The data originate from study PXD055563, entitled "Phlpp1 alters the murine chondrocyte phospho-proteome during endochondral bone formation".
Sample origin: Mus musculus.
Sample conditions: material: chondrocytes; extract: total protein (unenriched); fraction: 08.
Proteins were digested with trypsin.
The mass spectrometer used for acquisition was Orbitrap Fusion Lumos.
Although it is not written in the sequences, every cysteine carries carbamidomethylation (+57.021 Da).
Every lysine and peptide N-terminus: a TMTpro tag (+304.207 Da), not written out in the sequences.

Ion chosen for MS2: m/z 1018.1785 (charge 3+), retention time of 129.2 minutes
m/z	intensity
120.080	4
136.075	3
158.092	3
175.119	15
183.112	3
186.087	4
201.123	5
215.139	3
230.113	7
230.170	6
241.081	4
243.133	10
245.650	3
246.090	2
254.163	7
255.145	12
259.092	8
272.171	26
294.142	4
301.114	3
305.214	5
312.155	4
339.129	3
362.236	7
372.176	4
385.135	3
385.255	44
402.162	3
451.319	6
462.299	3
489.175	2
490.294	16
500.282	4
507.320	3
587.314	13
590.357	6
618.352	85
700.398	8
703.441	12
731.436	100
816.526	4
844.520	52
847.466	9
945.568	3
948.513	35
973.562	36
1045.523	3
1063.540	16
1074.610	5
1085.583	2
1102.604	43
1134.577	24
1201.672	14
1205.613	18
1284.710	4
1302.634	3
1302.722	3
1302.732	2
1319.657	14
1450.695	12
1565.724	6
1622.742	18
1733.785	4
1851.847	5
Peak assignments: 175.119 is y1 +R, 272.171 is y2 +P, 385.255 is y3 +L, 500.282 is y4 +D, 587.314 is y5 +S, 700.398 is y6 +L, 847.466 is y7 +F, 948.513 is y8 +T, 1063.540 is y9 +D, 1134.577 is y10 +A, 1205.613 is y11 +A, 1319.657 is y12 +N, 1450.695 is y13 +M, 1565.724 is y14 +D, 1622.742 is y15 +G, 1851.847 is y17 +TQ, 362.236 is b1 +G, 490.294 is b2 +Q, 618.352 is b3 +Q, 731.436 is b4 +L, 844.520 is b5 +L, 973.562 is b6 +E, 1102.604 is b7 +E, 1201.672 is b8 +V, 1302.722 is b9 +T, 158.092 is y1-NH3, 255.145 is y2-NH3, 1045.523 is y9-H2O, 1302.634 is y12-NH3, 1733.785 is y16-NH3, 1085.583 is b7-NH3, 1284.710 is b9-H2O, 462.299 is a2, 590.357 is a3, 703.441 is a4, 816.526 is a5, 945.568 is a6, 1074.610 is a7, 183.112 is int VT-H2O, 186.087 is int QG, 201.123 is int VT, 215.139 is int LE-CO, 230.113 is int TQ, 241.081 is int EE-H2O, 243.133 is int LE, 246.090 is int MN, 259.092 is int EE, 301.114 is int QGD, 372.176 is int LEE, 402.162 is int TQGD, 120.080 is imm F, 305.214 is tag ion
Likeliest peptide: GQQLLEEVTQGDMNAADTFLSDLPR
Posterior probability: 0.99
PTMs: only the fixed ones; Elemental formula: C124[13C]7H211N33[15N]2O46S; Mass error: -0.2 ppm; Explained intensity: 94%; Protein's organism: Mus musculus